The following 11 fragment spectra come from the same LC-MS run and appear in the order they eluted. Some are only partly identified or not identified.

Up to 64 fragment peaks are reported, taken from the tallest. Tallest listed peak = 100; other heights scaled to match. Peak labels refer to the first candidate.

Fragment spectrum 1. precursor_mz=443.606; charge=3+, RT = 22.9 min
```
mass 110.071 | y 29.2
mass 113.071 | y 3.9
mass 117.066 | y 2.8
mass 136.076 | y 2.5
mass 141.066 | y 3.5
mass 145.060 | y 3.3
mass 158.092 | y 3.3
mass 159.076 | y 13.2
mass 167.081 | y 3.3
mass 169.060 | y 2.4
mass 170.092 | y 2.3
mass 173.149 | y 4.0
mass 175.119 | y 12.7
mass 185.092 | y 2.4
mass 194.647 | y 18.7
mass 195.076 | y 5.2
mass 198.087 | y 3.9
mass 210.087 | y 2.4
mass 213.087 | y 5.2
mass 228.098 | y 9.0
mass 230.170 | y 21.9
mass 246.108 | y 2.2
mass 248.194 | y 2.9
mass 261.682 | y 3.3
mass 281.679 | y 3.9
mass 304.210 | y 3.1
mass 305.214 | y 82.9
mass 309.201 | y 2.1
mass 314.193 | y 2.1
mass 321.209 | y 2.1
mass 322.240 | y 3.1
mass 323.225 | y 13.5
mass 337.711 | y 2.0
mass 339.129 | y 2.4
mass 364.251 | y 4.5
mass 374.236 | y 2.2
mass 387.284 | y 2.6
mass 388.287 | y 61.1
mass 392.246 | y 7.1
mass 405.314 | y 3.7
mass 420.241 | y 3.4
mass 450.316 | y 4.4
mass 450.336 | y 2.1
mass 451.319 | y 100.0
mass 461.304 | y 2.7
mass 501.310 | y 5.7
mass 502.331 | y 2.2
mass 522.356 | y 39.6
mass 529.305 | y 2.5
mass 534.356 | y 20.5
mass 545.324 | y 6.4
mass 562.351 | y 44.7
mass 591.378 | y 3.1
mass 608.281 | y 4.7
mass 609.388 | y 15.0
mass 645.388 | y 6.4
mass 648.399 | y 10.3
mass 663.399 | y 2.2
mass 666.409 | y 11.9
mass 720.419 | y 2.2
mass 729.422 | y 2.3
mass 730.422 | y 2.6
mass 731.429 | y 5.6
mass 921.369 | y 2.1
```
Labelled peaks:
451.319  y1 +K[TMTpro]
522.356  y2 +A
261.682  y2 2+
609.388  y3 +S
666.409  y4 +G
562.351  b2 +K[TMTpro]E
281.679  b2 2+
663.399  b3 +T
720.419  b4 +G
591.378  y3-H2O
648.399  y4-H2O
545.324  b2-NH3
645.388  b3-H2O
405.314  a1
534.356  a2
117.066  internal GS-CO
141.066  internal TG-H2O
145.060  internal GS
159.076  internal TG
228.098  internal TGS-H2O
246.108  internal TGS
305.214  cleaved tag
Assignment: K[TMTpro]ETGSAK[TMTpro] (0.60); else [TMTpro]-KETGSAK[TMTpro] (0.05)
The peaks do not settle the modification site.
Observed mass: 1327.796 Da

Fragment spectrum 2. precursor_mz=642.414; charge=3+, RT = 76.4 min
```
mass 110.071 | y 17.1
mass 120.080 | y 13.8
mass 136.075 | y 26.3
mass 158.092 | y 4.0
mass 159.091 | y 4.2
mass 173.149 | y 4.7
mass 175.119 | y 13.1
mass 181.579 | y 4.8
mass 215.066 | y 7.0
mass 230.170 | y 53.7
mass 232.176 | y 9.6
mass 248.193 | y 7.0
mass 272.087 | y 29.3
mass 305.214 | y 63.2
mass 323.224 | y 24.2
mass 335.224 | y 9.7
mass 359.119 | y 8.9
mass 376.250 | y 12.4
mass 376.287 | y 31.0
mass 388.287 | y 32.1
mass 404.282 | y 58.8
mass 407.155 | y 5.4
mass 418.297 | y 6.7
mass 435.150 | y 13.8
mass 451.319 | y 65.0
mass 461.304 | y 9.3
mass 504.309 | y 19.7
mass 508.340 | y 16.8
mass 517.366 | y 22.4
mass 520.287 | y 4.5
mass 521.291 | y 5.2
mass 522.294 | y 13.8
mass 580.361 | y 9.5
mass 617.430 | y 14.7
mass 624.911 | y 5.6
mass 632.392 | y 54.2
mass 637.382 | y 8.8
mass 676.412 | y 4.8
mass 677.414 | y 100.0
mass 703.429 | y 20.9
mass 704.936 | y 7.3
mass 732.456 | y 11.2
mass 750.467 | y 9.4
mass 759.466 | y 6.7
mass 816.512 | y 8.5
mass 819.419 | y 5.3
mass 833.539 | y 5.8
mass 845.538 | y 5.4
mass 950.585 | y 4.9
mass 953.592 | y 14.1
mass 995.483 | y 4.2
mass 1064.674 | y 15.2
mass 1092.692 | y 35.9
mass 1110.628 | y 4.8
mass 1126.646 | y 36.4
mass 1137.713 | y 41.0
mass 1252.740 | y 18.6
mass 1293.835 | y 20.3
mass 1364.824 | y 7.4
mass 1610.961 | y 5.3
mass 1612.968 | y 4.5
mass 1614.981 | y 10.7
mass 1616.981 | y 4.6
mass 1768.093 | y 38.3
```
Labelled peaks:
451.319  y1 +K[TMTpro]
580.361  y2 +E
677.414  y3 +P
1293.835  y6 +ALK[TMTpro]
704.936  y7 2+ +N[Deamidated]
404.282  b1 +[TMTpro]-V
517.366  b2 +L
632.392  b3 +N[Deamidated]
703.429  b4 +A
816.512  b5 +L
624.911  b6 2+ +K[TMTpro]
1092.692  y4-NH3
376.287  a1
617.430  internal ALK[TMTpro]
732.456  internal N[Deamidated]ALK[TMTpro]
305.214  cleaved tag
Assignment: [TMTpro]-VLN[Deamidated]ALK[TMTpro]PEK[TMTpro] (0.99)
Formula: C70[13C]21H156N14[15N]6O23 | From protein: Monofunctional C1-tetrahydrofolate synthase, mitochondrial (Mthfd1l, Q3V3R1) | Observed mass: 1924.220 Da | Residues the ladder does not order: none

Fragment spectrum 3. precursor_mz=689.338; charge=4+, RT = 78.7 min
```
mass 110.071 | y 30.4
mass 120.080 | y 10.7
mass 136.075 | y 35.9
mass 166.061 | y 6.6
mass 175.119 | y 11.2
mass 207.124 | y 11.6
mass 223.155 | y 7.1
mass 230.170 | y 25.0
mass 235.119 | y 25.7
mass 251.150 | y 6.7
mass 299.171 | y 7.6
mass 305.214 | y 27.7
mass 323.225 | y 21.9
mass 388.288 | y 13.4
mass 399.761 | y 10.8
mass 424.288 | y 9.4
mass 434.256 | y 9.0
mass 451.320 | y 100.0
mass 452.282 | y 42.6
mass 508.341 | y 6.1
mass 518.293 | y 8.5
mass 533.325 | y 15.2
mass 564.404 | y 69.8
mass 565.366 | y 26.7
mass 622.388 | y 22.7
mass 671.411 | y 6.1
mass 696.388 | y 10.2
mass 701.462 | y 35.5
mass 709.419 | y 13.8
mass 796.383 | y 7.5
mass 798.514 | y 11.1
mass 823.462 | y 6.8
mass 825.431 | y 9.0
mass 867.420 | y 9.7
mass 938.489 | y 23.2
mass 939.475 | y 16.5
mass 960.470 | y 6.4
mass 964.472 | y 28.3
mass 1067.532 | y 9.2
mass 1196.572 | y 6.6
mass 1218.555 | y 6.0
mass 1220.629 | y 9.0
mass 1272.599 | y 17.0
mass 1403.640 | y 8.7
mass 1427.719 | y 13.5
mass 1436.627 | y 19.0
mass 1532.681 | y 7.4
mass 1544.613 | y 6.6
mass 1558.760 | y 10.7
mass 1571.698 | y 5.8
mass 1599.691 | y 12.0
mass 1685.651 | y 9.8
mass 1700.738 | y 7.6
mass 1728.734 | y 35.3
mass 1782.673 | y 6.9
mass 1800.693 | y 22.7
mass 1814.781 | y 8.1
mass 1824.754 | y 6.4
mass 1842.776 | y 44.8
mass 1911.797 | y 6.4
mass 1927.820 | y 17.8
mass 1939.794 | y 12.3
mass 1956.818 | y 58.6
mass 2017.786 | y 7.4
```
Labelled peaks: no ion series assigned
Assignment: unidentified
Observed mass: 2753.323 Da

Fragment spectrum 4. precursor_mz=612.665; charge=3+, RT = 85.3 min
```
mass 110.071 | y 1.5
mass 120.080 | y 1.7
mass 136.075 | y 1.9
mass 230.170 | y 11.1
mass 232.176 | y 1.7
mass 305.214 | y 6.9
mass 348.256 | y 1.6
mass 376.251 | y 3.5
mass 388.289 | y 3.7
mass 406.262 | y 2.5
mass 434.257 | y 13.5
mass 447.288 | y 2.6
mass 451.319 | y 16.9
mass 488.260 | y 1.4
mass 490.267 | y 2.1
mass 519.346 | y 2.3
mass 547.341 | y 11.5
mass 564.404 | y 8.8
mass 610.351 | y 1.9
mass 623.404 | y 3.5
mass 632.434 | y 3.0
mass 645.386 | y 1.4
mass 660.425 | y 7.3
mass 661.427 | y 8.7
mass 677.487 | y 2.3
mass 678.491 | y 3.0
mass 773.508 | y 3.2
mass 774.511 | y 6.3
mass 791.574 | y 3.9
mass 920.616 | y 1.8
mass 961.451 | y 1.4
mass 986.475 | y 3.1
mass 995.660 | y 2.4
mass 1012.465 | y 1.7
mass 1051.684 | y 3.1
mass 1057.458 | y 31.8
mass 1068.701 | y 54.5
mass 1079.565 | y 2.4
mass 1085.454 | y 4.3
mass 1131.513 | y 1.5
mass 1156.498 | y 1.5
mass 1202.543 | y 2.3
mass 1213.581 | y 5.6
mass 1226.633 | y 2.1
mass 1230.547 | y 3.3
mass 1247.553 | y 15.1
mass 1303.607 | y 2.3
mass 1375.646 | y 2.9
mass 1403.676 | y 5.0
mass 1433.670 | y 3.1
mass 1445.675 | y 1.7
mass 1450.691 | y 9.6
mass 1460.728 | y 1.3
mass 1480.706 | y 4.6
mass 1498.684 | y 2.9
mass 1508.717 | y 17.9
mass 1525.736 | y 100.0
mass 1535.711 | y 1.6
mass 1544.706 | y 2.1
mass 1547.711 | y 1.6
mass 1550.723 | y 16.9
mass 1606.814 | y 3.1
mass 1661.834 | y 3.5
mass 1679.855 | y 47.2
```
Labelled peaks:
451.319  y1 +K[TMTpro]
623.404  y3 +TA
1079.565  y7
1226.633  y8 +F
1460.728  y10 +AY
376.251  b1 +[TMTpro]-A
447.288  b2 +A
610.351  b3 +Y
1213.581  b8
348.256  a1
120.080  Imm-F
136.075  Imm-Y
305.214  cleaved tag
Assignment: [TMTpro]-AAYFGVYDTAK[TMTpro], carrying a sodium ion in place of a proton (+21.982 Da) at an undetermined site (0.40)
Observed mass: 1834.973 Da

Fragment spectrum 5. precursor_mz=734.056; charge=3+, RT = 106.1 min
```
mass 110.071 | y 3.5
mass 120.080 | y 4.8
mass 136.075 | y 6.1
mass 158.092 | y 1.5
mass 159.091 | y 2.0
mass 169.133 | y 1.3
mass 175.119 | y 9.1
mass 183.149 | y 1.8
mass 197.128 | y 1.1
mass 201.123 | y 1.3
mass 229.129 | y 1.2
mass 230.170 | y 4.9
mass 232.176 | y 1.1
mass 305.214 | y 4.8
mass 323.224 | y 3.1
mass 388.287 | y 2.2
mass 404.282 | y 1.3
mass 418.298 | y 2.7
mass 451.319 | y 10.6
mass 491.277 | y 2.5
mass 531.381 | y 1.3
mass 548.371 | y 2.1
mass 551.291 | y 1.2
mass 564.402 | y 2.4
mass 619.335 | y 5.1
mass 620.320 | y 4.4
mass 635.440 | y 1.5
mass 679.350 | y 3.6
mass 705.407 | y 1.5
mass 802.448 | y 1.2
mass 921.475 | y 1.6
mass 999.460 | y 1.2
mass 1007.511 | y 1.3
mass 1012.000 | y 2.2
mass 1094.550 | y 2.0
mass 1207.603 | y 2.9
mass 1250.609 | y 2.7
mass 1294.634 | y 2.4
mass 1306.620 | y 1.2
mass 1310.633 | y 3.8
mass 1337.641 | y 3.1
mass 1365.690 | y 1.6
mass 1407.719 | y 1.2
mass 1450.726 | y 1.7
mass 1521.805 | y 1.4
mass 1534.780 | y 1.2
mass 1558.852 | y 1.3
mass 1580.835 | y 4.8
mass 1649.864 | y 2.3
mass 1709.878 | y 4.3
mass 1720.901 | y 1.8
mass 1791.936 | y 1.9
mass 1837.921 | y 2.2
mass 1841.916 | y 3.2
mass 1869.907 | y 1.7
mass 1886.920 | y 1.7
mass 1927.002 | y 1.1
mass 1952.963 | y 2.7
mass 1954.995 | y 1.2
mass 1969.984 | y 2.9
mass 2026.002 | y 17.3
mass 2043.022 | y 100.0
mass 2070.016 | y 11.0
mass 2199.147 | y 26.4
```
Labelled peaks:
175.119  y1 +R
551.291  y5
679.350  y6 +Q
1580.835  y14
1709.878  y15 +E
491.277  b2 +[TMTpro]-GE
620.320  b3 +E
1521.805  b11
1649.864  b12 +Q
1720.901  b13 +A
1791.936  b14 +A
1954.995  b15 +Y
158.092  y1-NH3
229.129  y2-NH3
1250.609  y11-NH3
1337.641  y12-NH3
1450.726  y13-NH3
1927.002  a15
136.075  Imm-Y
305.214  cleaved tag
Assignment: [TMTpro]-GEELLSPLNLEQAAYAR + a sodium ion in place of a proton (+21.982 Da) (site open) (0.90)
From protein: Unconventional myosin-Ic (Myo1c, Q9WTI7) | Observed mass: 2199.146 Da

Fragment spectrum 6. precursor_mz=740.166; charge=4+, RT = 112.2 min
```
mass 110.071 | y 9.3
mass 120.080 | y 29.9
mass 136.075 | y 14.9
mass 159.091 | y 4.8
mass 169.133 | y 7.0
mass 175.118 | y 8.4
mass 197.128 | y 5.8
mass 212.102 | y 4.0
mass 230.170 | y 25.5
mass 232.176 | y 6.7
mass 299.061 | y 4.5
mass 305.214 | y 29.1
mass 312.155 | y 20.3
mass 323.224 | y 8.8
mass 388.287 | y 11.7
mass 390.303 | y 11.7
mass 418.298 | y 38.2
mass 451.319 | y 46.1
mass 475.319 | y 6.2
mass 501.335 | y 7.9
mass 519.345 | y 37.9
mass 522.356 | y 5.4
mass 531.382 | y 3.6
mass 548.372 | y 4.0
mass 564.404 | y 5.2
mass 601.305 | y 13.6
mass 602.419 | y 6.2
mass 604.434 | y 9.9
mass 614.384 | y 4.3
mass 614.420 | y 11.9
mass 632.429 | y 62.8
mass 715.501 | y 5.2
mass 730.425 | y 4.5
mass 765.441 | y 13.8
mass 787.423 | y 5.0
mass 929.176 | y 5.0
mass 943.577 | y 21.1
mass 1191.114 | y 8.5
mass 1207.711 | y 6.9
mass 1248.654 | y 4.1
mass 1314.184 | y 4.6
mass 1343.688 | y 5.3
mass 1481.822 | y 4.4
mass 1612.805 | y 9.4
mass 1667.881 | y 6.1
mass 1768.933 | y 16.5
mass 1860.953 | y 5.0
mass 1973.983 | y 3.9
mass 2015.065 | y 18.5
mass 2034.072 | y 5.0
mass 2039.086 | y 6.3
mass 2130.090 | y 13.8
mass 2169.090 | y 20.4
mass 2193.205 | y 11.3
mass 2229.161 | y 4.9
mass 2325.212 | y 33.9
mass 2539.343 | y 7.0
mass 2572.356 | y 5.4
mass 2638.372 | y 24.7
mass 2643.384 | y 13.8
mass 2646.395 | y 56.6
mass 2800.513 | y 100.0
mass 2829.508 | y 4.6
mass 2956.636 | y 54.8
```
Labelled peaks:
451.319  y1 +K[TMTpro]
522.356  y2 +A
765.441  y4 +EN
1481.822  y7 +K[TMTpro]FD[Cation:Na]
1667.881  y9 +AD
1768.933  y10 +T
2015.065  y12 +FV
2130.090  y13 +D
2229.161  y14 +V
418.298  b1 +[TMTpro]-I
519.345  b2 +T
632.429  b3 +L
943.577  b6 +PVD
2193.205  b14
501.335  b2-H2O
614.420  b3-H2O
390.303  a1
604.434  a3
312.155  internal PVD
120.080  Imm-F
305.214  cleaved tag
Assignment: [TMTpro]-ITLPVDFVTADK[TMTpro]FDENAK[TMTpro] plus a sodium ion in place of a proton (+21.982 Da), site not determined (0.90)
From protein: Phosphoglycerate kinase 1 (Pgk1, P09411) | Observed mass: 2956.635 Da

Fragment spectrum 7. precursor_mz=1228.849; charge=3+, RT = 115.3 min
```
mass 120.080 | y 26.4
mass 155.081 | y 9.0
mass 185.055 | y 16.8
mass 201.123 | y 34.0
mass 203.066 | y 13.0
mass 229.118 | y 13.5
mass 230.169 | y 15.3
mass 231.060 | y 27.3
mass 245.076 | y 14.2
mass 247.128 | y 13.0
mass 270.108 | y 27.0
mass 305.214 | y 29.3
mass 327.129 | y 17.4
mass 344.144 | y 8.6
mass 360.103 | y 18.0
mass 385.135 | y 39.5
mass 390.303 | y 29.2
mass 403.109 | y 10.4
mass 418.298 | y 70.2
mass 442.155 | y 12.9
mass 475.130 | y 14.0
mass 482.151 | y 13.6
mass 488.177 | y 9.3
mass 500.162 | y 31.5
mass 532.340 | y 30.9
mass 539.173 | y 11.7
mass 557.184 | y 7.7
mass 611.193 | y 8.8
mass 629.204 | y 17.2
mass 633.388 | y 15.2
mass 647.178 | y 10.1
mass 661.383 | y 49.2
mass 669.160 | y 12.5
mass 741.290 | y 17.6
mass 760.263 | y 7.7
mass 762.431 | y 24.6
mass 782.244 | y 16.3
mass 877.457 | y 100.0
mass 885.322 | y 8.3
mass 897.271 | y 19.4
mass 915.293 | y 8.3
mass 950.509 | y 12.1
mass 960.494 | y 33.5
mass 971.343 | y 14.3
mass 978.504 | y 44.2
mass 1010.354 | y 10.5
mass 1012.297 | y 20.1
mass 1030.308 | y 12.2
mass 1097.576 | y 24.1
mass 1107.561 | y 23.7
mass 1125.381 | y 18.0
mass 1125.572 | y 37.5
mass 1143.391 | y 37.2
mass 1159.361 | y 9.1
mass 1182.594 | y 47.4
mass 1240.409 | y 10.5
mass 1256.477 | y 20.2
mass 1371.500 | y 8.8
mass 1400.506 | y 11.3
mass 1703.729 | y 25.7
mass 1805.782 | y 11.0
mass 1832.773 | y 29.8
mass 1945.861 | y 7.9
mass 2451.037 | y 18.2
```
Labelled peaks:
247.128  y2 +DI
741.290  y6
971.343  y8 +DD
1143.391  y10 +GD
1256.477  y11 +I
1371.500  y12 +D
418.298  b1 +[TMTpro]-I
532.340  b2 +N
661.383  b3 +E
762.431  b4 +T
877.457  b5 +D
978.504  b6 +T
1125.572  b7 +F
1182.594  b8 +G
229.118  y2-H2O
344.144  y3-H2O
1125.381  y10-H2O
960.494  b6-H2O
1107.561  b7-H2O
390.303  a1
633.388  a3
950.509  a6
1097.576  a7
155.081  internal GP
203.066  internal DD-CO
231.060  internal DD
245.076  internal DE
270.108  internal PGD
327.129  internal GPGD
360.103  internal DDE
385.135  internal PGDD
403.109  internal GDDD
475.130  internal DDDE
500.162  internal PGDDD
629.204  internal PGDDDE
120.080  Imm-F
305.214  cleaved tag
Assignment: [TMTpro]-INETDTFGPGDDDEIQFDDIGDDDEDIDDI, carrying a sodium ion in place of a proton (+21.982 Da) at an undetermined site (0.40)
Observed mass: 3683.525 Da

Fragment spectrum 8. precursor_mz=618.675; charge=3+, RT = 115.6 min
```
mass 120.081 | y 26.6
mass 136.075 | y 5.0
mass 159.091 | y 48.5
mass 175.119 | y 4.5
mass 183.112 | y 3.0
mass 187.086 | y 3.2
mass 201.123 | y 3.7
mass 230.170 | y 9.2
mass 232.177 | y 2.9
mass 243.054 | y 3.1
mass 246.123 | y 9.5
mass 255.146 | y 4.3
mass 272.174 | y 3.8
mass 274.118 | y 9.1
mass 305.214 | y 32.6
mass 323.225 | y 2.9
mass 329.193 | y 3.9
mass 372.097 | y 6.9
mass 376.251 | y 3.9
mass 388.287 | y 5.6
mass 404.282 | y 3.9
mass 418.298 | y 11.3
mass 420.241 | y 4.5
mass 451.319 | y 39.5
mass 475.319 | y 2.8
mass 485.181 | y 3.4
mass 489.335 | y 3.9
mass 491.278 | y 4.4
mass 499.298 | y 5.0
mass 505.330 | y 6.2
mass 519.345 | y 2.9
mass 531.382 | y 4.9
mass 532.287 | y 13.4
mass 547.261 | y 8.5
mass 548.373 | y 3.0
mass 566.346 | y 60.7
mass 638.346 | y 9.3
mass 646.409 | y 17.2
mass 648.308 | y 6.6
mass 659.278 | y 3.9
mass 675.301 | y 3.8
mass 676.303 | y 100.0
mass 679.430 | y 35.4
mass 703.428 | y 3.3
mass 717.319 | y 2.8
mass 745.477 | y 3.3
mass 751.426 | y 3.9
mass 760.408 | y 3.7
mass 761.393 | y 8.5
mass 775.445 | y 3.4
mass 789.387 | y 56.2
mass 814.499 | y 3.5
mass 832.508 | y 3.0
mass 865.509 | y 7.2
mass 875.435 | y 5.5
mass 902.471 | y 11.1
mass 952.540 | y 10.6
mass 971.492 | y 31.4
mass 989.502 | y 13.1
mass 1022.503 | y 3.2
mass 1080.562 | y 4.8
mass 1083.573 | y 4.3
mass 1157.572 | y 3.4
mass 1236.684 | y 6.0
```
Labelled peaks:
175.119  y1 +R
272.174  y2 +P
329.193  y3 +G
499.298  y5 +AV
760.408  y7 +NF
875.435  y8 +D
1022.503  y9 +F
418.298  b1 +[TMTpro]-L
531.382  b2 +L
646.409  b3 +D
745.477  b4 +V
832.508  b5 +S
255.146  y2-NH3
814.499  b5-H2O
120.081  Imm-F
305.214  cleaved tag
Assignment: [TMTpro]-LLDVSFDNFAVGPR (0.90)
Formula: C79[13C]7H133N19[15N]2O24 | From protein: Divergent protein kinase domain 2A (Dipk2a, Q3USZ8) | Observed mass: 1853.003 Da | Residues the ladder does not order: N8-F9, A10-V11

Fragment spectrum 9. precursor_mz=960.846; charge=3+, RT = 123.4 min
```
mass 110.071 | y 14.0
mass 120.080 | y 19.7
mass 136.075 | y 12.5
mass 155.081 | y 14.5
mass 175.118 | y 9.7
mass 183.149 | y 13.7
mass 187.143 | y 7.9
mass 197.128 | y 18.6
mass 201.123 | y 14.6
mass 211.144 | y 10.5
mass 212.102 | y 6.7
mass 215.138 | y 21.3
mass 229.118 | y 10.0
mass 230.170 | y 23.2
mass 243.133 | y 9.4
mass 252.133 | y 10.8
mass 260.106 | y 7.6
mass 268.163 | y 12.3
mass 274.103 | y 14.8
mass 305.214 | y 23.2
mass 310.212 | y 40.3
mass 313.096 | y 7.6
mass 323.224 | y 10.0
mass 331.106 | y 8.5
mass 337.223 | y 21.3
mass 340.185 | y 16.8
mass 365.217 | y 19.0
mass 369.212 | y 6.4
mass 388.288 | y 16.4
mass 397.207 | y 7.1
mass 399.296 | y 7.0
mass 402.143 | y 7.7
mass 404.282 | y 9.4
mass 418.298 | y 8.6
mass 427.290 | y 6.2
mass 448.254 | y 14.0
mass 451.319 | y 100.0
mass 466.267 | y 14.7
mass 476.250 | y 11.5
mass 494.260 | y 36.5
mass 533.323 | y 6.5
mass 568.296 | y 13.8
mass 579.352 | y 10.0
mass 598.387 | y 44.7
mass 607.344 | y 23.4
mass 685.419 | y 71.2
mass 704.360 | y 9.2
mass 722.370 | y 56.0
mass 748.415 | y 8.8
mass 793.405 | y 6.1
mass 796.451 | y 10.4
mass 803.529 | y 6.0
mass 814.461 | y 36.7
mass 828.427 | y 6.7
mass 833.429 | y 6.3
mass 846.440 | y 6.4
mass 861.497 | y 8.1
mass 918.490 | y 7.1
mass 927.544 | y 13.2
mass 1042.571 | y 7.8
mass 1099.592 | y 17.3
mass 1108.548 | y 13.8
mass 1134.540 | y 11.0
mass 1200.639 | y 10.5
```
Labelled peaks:
451.319  y1 +K[TMTpro]
598.387  y2 +F
685.419  y3 +S
814.461  y4 +E
927.544  y5 +L
1042.571  y6 +D
1099.592  y7 +G
1200.639  y8 +T
215.138  b2 +LT
427.290  b4 +LV
846.440  b8
796.451  y4-H2O
197.128  b2-H2O
310.212  b3-H2O
828.427  b8-H2O
187.143  a2
399.296  a4
155.081  internal PG
183.149  internal PL-CO
201.123  internal LD-CO
211.144  internal PL
229.118  internal LD
243.133  internal LE
252.133  internal PGP
260.106  internal VC[Carbamidomethyl]
268.163  internal GPL
274.103  internal TGD
340.185  internal PLE
365.217  internal PGPL
397.207  internal GPLE
494.260  internal PGPLE
568.296  internal PLELD
607.344  internal PGPLEL
120.080  Imm-F
305.214  cleaved tag
Assignment: LTLVC[Carbamidomethyl]STAPGPLELDLTGDLESFK[TMTpro] (0.90)
Formula: C122[13C]7H211N27[15N]2O42S | From protein: Rho GDP-dissociation inhibitor 1 (Arhgdia, Q99PT1) | Observed mass: 2879.516 Da | Residues the ladder does not order: L1-T2, L3-V4, C5-A8, P9-L16

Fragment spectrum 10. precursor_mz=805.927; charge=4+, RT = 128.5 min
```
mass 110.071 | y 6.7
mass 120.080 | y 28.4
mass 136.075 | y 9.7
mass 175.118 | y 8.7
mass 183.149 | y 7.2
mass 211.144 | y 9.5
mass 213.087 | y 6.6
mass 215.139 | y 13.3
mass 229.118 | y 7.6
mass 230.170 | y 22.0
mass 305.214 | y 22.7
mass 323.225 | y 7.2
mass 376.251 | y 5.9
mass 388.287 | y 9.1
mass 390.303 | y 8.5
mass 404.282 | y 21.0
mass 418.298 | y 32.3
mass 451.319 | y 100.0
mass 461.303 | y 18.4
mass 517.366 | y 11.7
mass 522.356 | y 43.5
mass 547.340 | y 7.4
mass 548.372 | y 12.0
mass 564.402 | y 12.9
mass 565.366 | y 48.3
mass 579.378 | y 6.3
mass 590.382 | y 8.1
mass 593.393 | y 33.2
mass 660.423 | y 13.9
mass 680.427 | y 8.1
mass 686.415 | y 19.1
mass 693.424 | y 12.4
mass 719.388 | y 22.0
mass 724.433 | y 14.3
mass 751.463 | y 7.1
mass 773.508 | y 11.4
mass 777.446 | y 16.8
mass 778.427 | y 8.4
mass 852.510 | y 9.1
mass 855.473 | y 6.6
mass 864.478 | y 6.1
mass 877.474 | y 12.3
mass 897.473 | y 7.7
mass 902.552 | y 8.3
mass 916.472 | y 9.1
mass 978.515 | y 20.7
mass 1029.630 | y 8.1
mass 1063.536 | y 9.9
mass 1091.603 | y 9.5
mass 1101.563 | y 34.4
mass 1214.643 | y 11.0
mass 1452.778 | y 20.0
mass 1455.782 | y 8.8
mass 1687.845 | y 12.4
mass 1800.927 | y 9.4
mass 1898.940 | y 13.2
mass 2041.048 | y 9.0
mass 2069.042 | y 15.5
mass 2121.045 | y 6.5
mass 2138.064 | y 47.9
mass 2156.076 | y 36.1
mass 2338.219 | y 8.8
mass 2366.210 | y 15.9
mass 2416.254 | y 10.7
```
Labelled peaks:
451.319  y1 +K[TMTpro]
522.356  y2 +A
593.393  y3 +A
724.433  y4 +M
855.473  y5 +M
1687.845  y13
1800.927  y14 +L
418.298  b1 +[TMTpro]-L
565.366  b2 +F
777.446  b4 +PD
864.478  b5 +S
978.515  b6 +N
1091.603  b7 +L
1898.940  b14
2069.042  b16 +GL
2156.076  b17 +S
2366.210  b19 +PL
2138.064  b17-H2O
390.303  a1
2041.048  a16
2338.219  a19
183.149  internal PL-CO
211.144  internal PL
213.087  internal PD
120.080  Imm-F
305.214  cleaved tag
Assignment: [TMTpro]-LFPDSNLETVLNNDGLSPLMMAAK[TMTpro], carrying a sodium ion in place of a proton (+21.982 Da) at an undetermined site (0.90)
From protein: Transient receptor potential cation channel subfamily V member 4 (Trpv4, Q9EPK8) | Observed mass: 3219.679 Da

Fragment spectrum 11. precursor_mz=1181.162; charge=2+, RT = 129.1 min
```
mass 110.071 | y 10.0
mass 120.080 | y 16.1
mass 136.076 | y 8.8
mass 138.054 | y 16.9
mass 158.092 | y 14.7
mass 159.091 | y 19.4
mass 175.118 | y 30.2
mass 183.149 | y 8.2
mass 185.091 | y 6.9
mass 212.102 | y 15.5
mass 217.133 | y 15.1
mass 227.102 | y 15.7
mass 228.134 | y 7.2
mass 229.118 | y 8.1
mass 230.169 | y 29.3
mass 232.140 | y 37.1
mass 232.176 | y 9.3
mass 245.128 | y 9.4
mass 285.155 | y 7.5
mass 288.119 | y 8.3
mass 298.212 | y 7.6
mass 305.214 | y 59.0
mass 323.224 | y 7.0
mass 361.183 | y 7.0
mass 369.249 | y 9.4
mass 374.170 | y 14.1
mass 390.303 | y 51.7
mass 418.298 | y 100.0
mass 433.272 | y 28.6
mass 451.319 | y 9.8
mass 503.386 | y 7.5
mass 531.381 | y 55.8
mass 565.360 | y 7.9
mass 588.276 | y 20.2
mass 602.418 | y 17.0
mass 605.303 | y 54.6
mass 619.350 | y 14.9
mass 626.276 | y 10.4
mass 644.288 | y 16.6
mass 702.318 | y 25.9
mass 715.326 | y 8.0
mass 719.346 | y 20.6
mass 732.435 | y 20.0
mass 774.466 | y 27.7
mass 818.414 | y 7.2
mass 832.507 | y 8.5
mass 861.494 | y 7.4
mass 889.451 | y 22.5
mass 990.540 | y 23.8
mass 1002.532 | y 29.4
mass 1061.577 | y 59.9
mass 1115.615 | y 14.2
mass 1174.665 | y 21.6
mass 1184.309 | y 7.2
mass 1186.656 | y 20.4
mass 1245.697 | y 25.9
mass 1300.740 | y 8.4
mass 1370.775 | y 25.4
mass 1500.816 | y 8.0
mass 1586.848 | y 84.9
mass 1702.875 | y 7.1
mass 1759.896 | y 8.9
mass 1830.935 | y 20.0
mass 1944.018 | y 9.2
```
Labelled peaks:
175.118  y1 +R
232.140  y2 +G
361.183  y3 +E
605.303  y5 +PF
719.346  y6 +N
818.414  y7 +V
889.451  y8 +A
1002.532  y9 +L
1115.615  y10 +L
1186.656  y11 +A
1370.775  y13 +AL
1586.848  y15 +SE
418.298  b1 +[TMTpro]-L
531.381  b2 +L
602.418  b3 +A
774.466  b5 +GD
861.494  b6 +S
990.540  b7 +E
1061.577  b8 +A
1174.665  b9 +L
1245.697  b10 +A
158.092  y1-NH3
588.276  y5-NH3
702.318  y6-NH3
390.303  a1
503.386  a2
212.102  internal NP
217.133  internal PF-CO
245.128  internal PF
285.155  internal AVN
288.119  internal SEA
298.212  internal LAL
369.249  internal ALAL
374.170  internal PFE
120.080  Imm-F
305.214  cleaved tag
Assignment: [TMTpro]-LLAGDSEALALLAVNPFEGR selected as M+1 (0.99)
Formula: C100[13C]7H175N25[15N]2O32 | From protein: Lipase maturation factor 1 (Lmf1, Q3U3R4) | Observed mass: 2360.309 Da (M+1 peak) | Residues the ladder does not order: G4-D5, P16-F17

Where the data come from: Taxon: Mus musculus. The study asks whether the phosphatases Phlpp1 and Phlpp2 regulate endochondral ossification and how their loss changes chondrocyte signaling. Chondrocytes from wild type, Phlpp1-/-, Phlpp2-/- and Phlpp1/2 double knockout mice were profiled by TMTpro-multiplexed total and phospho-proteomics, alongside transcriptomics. Conditions of this sample: material: chondrocytes; extract: total protein (unenriched); fraction: 01. Proteins were cut into peptides with trypsin. Instrument = Orbitrap Fusion Lumos.